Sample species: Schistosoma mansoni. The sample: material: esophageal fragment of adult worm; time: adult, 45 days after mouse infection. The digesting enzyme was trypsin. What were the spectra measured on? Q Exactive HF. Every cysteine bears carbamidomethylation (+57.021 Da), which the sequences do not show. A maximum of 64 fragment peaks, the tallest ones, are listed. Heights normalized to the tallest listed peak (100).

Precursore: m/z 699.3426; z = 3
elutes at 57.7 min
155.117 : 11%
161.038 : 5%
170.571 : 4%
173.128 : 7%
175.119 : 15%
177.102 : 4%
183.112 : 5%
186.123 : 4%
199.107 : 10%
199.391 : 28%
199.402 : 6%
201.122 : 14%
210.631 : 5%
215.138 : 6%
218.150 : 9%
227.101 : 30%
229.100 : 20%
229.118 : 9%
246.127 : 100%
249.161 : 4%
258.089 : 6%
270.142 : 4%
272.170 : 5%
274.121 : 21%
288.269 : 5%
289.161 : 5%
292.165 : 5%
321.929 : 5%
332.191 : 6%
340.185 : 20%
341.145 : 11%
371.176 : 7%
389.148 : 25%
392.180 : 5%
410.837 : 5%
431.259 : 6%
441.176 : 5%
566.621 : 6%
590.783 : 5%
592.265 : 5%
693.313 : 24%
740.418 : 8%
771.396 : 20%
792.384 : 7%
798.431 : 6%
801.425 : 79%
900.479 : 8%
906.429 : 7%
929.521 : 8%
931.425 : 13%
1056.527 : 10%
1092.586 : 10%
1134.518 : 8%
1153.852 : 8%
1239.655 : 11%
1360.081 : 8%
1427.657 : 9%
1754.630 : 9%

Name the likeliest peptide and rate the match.
CLDEPELFYKPCIVNAK, 99%

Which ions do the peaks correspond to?
199.107  EP-28 internal
201.122  y2-17
218.150  y2
227.101  EP internal
229.118  LD internal
246.127  a2
258.089  PC internal
274.121  b2
292.165  YK internal
332.191  y3
340.185  PEL internal
371.176  PCI internal
389.148  b3
431.259  y4
801.425  y7
929.521  y8
931.425  b15-17^2+
1092.586  y9
1239.655  y10

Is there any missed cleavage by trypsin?
Missed cleavages: none.

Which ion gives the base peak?
The peak at m/z 246.127 is a2: the first 2 residues (CL), charge 1+, minus CO.